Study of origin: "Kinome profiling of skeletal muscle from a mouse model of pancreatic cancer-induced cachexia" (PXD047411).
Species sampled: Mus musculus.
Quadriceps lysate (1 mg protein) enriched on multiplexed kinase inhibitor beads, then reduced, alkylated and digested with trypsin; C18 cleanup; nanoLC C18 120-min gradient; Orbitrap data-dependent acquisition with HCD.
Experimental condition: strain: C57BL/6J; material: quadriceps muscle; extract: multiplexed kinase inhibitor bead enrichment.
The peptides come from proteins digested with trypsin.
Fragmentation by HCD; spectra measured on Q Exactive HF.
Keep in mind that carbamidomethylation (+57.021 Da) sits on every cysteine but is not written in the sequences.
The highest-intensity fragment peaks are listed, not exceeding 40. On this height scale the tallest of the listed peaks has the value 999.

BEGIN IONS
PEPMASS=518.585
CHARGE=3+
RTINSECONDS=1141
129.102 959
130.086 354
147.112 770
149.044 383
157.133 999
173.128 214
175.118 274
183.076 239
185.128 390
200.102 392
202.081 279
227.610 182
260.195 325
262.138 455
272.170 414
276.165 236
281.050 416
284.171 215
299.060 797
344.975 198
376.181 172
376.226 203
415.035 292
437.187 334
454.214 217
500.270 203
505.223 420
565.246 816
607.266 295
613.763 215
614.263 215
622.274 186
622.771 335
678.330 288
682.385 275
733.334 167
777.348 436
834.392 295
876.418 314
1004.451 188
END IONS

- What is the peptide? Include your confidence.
  HNGQQIVNDYTHK
ID confidence: confident, 99%

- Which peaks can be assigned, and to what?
  y1-H2O 129.102
b5 565.246
y1 147.112
y6 777.348
y1-NH3 130.086
b4 437.187
y7 876.418
b6 678.330
y2 284.171

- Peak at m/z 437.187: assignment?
  m/z 437.187: b4, the first 4 residues (HNGQ), charge 1+.

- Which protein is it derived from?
  Titin (Ttn, A2ASS6), residues 1498 to 1510.

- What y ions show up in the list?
  y1, y2, y6 and y7.